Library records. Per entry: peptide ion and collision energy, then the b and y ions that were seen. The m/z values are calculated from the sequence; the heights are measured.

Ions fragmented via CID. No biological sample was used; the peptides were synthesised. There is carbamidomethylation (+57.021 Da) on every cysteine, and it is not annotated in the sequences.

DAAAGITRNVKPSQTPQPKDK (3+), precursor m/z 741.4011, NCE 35
(244.147, 0.020)[y4++]  (258.108, 0.123)[b3]  (262.140, 0.060)[y2]  (308.177, 0.004)[y5++]  (329.146, 0.050)[b4]  (378.704, 0.011)[b8++]  (386.167, 0.071)[b5]  (390.235, 0.011)[y3]  (407.227, 0.006)[y7++]  (435.725, 0.029)[b9++]
(471.256, 0.037)[y8++]  (485.259, 0.035)[b10++]  (487.287, 0.271)[y4]  (499.251, 0.072)[b6]  (514.772, 0.017)[y9++]  (549.307, 0.020)[b11++]  (563.299, 0.390)[y10++]  (597.833, 0.121)[b12++]  (600.299, 0.084)[b7]  (615.346, 0.015)[y5]
(627.346, 0.145)[y11++]  (641.349, 0.048)[b13++]  (676.880, 0.010)[y12++]  (705.378, 0.045)[b14++]  (712.399, 0.493)[y6]  (733.902, 0.019)[y13++]  (755.902, 0.033)[b15++]  (756.400, 0.066)[b8]  (804.429, 0.019)[b16++]  (811.952, 0.037)[y14++]
(813.446, 0.156)[y7]  (862.476, 0.184)[y15++]  (868.458, 0.366)[b17++]  (870.443, 0.124)[b9]  (916.984, 0.025)[b18++]  (919.018, 0.146)[y16++]  (941.505, 0.118)[y8]  (947.529, 0.529)[y17++]  (969.511, 0.749)[b10]  (981.032, 0.418)[b19++]
(983.047, 0.385)[y18++]  (1018.566, 0.144)[y19++]  (1028.537, 0.084)[y9]  (1038.545, 0.389)[b20++]  (1097.606, 0.599)[b11]  (1125.590, 1.000)[y10]  (1194.659, 0.006)[b12]  (1253.685, 0.037)[y11]  (1281.691, 0.002)[b13]  (1352.753, 0.001)[y12]
(1409.750, 0.009)[b14]  (1466.796, 0.004)[y13]  (1510.797, 0.007)[b15]  (1735.909, 0.001)[b17]

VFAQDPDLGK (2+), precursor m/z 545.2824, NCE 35
(204.134, 0.026)[y2]  (247.144, 0.296)[b2]  (265.153, 0.006)[y5++]  (317.218, 0.064)[y3]  (318.181, 0.111)[b3]  (322.666, 0.019)[y6++]  (386.695, 0.019)[y7++]  (422.214, 0.222)[y8++]  (432.245, 0.067)[y4]  (446.240, 0.202)[b4]
(495.748, 0.148)[y9++]  (529.298, 0.302)[y5]  (561.267, 0.121)[b5]  (644.325, 0.314)[y6]  (658.320, 0.026)[b6]  (772.384, 0.214)[y7]  (773.346, 0.121)[b7]  (843.421, 1.000)[y8]  (886.430, 0.057)[b8]  (943.452, 0.021)[b9]
(990.489, 0.034)[y9]

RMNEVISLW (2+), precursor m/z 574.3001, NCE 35
(205.097, 0.430)[y1]  (266.121, 0.001)[b4++]  (288.149, 0.005)[b2]  (318.181, 0.107)[y2]  (372.197, 0.014)[b6++]  (402.192, 0.009)[b3]  (405.213, 0.248)[y3]  (415.713, 0.050)[b7++]  (472.255, 0.170)[b8++]  (518.297, 0.122)[y4]
(531.234, 0.040)[b4]  (617.366, 0.024)[y5]  (630.303, 0.148)[b5]  (743.387, 0.602)[b6]  (746.408, 0.004)[y6]  (830.419, 0.175)[b7]  (860.451, 0.002)[y7]  (943.503, 1.000)[b8]  (991.492, 0.001)[y8]

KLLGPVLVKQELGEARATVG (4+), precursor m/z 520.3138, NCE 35
(175.108, 0.114)[y2]  (178.139, 0.001)[b3++]  (242.186, 0.015)[b2]  (252.150, 0.002)[y5++]  (255.176, 0.004)[b5++]  (276.155, 0.019)[y3]  (287.669, 0.010)[y6++]  (304.710, 0.018)[b6++]  (347.193, 0.050)[y4]  (352.190, 0.052)[y7++]
(355.270, 0.027)[b3]  (359.578, 0.005)[b10+++]  (361.252, 0.052)[b7++]  (380.701, 0.207)[y8++]  (402.592, 0.037)[b11+++]  (410.786, 0.053)[b8++]  (412.292, 0.019)[b4]  (420.230, 0.012)[y12+++]  (437.243, 0.034)[y9++]  (440.287, 0.159)[b12+++]
(453.253, 0.039)[y13+++]  (459.294, 0.201)[b13+++]  (490.947, 0.088)[y14+++]  (501.764, 0.208)[y10++]  (502.308, 0.529)[b14+++]  (503.294, 0.329)[y5]  (509.345, 0.093)[b5]  (523.970, 0.001)[y15+++]  (556.321, 0.033)[y16+++]  (574.331, 0.247)[y6]
(575.328, 0.077)[y17+++]  (578.021, 0.316)[b16+++]  (601.700, 0.258)[b17+++]  (603.384, 0.667)[b11++]  (608.413, 0.073)[b6]  (629.841, 1.000)[y12++]  (659.926, 0.621)[b12++]  (668.405, 0.062)[b19+++]  (679.375, 0.070)[y13++]  (688.437, 0.237)[b13++]
(703.373, 0.090)[y7]  (721.497, 0.044)[b7]  (735.917, 0.072)[y14++]  (752.958, 0.156)[b14++]  (760.395, 0.221)[y8]  (785.452, 0.010)[y15++]  (788.477, 0.004)[b15++]  (820.565, 0.032)[b8]  (862.489, 0.002)[y17++]  (866.528, 0.006)[b16++]
(873.479, 0.007)[y9]  (948.660, 0.007)[b9]  (1002.104, 0.001)[b19++]  (1002.521, 0.001)[y10]

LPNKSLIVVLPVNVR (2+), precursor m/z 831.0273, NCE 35
(274.187, 0.004)[y2]  (325.187, 0.016)[b3]  (388.230, 0.018)[y3]  (398.756, 0.003)[y7++]  (433.279, 0.014)[b8++]  (448.290, 0.002)[y8++]  (453.282, 0.158)[b4]  (487.299, 0.018)[y4]  (539.355, 0.008)[b10++]  (540.314, 0.072)[b5]
(561.374, 0.006)[y10++]  (584.352, 0.836)[y5]  (587.882, 0.004)[b11++]  (637.416, 0.020)[b12++]  (653.398, 0.269)[b6]  (668.937, 0.178)[y12++]  (694.437, 0.370)[b13++]  (697.436, 0.608)[y6]  (725.959, 0.130)[y13++]  (743.971, 0.013)[b14++]
(766.482, 0.627)[b7]  (774.485, 0.108)[y14++]  (796.504, 0.584)[y7]  (865.551, 0.377)[b8]  (895.572, 1.000)[y8]  (964.619, 0.413)[b9]  (1008.656, 0.626)[y9]  (1077.703, 0.534)[b10]  (1121.740, 0.350)[y10]  (1174.756, 0.008)[b11]
(1208.772, 0.548)[y11]  (1273.824, 0.018)[b12]  (1336.867, 0.050)[y12]  (1387.867, 0.007)[b13]  (1450.910, 0.036)[y13]  (1486.936, 0.088)[b14]

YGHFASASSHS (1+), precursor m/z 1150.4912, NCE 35
(330.141, 0.004)[y3]  (358.151, 0.014)[b3]  (417.173, 0.037)[y4]  (488.210, 0.032)[y5]  (505.219, 0.029)[b4]  (575.242, 0.211)[y6]  (576.257, 0.094)[b5]  (646.279, 0.212)[y7]  (663.289, 0.154)[b6]  (734.326, 0.432)[b7]
(793.348, 0.277)[y8]  (821.358, 0.236)[b8]  (908.390, 0.469)[b9]  (930.406, 0.566)[y9]  (987.428, 0.067)[y10]  (1045.449, 1.000)[b10]

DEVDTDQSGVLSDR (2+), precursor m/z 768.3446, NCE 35
(245.077, 0.142)[b2]  (290.146, 0.073)[y2]  (344.145, 0.116)[b3]  (367.196, 0.003)[y7++]  (377.178, 0.427)[y3]  (431.225, 0.025)[y8++]  (459.172, 0.089)[b4]  (488.738, 0.004)[y9++]  (490.262, 0.909)[y4]  (539.262, 0.021)[y10++]
(560.220, 0.147)[b5]  (589.330, 0.117)[y5]  (596.776, 0.018)[y11++]  (646.310, 1.000)[y12++]  (646.352, 1.000)[y6]  (675.247, 0.114)[b6]  (710.831, 0.037)[y13++]  (733.384, 0.451)[y7]  (803.305, 0.167)[b7]  (861.442, 0.269)[y8]
(890.337, 0.181)[b8]  (947.359, 0.052)[b9]  (976.469, 0.358)[y9]  (1046.427, 0.501)[b10]  (1077.517, 0.280)[y10]  (1159.511, 0.346)[b11]  (1192.544, 0.559)[y11]  (1246.543, 0.083)[b12]  (1291.612, 0.060)[y12]  (1361.570, 0.037)[b13]

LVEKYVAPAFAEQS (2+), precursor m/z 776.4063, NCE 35
(234.108, 0.016)[y2]  (342.202, 0.011)[b3]  (363.151, 0.017)[y3]  (402.237, 0.001)[b7++]  (434.188, 0.048)[y4]  (450.763, 0.001)[b8++]  (470.297, 0.021)[b4]  (486.282, 0.002)[b9++]  (559.816, 0.012)[b10++]  (581.257, 0.054)[y5]
(595.334, 0.027)[b11++]  (605.809, 0.003)[y11++]  (633.361, 0.033)[b5]  (652.294, 0.019)[y6]  (659.856, 0.030)[b12++]  (670.330, 0.071)[y12++]  (723.885, 0.072)[b13++]  (732.429, 0.657)[b6]  (749.346, 0.875)[y7]  (803.466, 1.000)[b7]
(820.384, 0.594)[y8]  (900.519, 0.023)[b8]  (919.452, 0.029)[y9]  (971.556, 0.093)[b9]  (1082.515, 0.041)[y10]  (1118.625, 0.241)[b10]  (1189.662, 0.113)[b11]  (1210.610, 0.015)[y11]  (1318.704, 0.115)[b12]  (1339.653, 0.017)[y12]
(1446.763, 0.001)[b13]

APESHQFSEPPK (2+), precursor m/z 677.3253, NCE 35
(244.166, 0.098)[y2]  (298.140, 0.048)[b3]  (341.218, 0.714)[y3]  (385.172, 0.023)[b4]  (470.261, 0.026)[y4]  (485.243, 0.036)[y8++]  (522.231, 0.080)[b5]  (528.759, 0.148)[y9++]  (555.746, 0.041)[b10++]  (557.293, 0.086)[y5]
(593.280, 0.096)[y10++]  (641.807, 0.428)[y11++]  (650.289, 0.133)[b6]  (704.361, 0.175)[y6]  (797.358, 0.108)[b7]  (832.420, 0.212)[y7]  (884.390, 0.086)[b8]  (969.479, 0.180)[y8]  (1013.432, 1.000)[b9]  (1056.511, 0.218)[y9]
(1110.485, 0.071)[b10]  (1185.553, 0.117)[y10]

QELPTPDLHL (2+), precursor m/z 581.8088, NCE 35
(258.108, 0.157)[b2]  (269.161, 0.055)[y2]  (297.666, 0.011)[y5++]  (348.190, 0.002)[y6++]  (371.193, 0.382)[b3]  (382.245, 0.238)[y3]  (396.716, 1.000)[y7++]  (453.258, 0.123)[y8++]  (468.245, 0.014)[b4]  (497.272, 0.052)[y4]
(516.261, 0.147)[b9++]  (517.779, 0.005)[y9++]  (569.293, 0.027)[b5]  (594.325, 0.714)[y5]  (666.346, 0.001)[b6]  (695.372, 0.104)[y6]  (781.373, 0.067)[b7]  (792.425, 0.947)[y7]  (894.457, 0.012)[b8]  (905.509, 0.198)[y8]
(1031.516, 0.008)[b9]  (1034.552, 0.005)[y9]

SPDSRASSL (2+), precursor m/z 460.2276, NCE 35
(132.102, 0.016)[y1]  (185.092, 0.107)[b2]  (219.134, 0.184)[y2]  (267.156, 0.005)[y5++]  (272.130, 0.002)[b5++]  (300.119, 0.124)[b3]  (306.166, 0.037)[y3]  (307.648, 0.016)[b6++]  (351.164, 0.053)[b7++]  (368.185, 0.108)[y7++]
(377.203, 0.204)[y4]  (387.151, 0.038)[b4]  (394.680, 0.212)[b8++]  (416.712, 1.000)[y8++]  (533.304, 0.051)[y5]  (543.252, 0.128)[b5]  (614.289, 0.095)[b6]  (620.336, 0.245)[y6]  (701.321, 0.243)[b7]  (735.363, 0.431)[y7]
(788.353, 0.161)[b8]  (832.416, 0.021)[y8]

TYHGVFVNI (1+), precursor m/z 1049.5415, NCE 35
(345.213, 0.005)[y3]  (402.177, 0.071)[b3]  (459.199, 0.062)[b4]  (492.282, 0.010)[y4]  (558.267, 0.354)[b5]  (591.350, 0.002)[y5]  (648.372, 0.049)[y6]  (705.336, 0.530)[b6]  (785.430, 0.526)[y7]  (804.404, 1.000)[b7]
(918.447, 0.537)[b8]  (948.494, 0.014)[y8]

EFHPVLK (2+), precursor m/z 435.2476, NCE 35
(147.113, 0.057)[y1]  (256.119, 0.027)[b4++]  (260.197, 0.055)[y2]  (277.118, 0.106)[b2]  (297.192, 0.286)[y5++]  (359.265, 0.030)[y3]  (362.195, 0.020)[b6++]  (370.726, 0.184)[y6++]  (414.177, 0.262)[b3]  (456.318, 1.000)[y4]
(511.230, 0.013)[b4]  (593.377, 0.382)[y5]  (610.298, 0.032)[b5]  (723.382, 0.115)[b6]  (740.445, 0.006)[y6]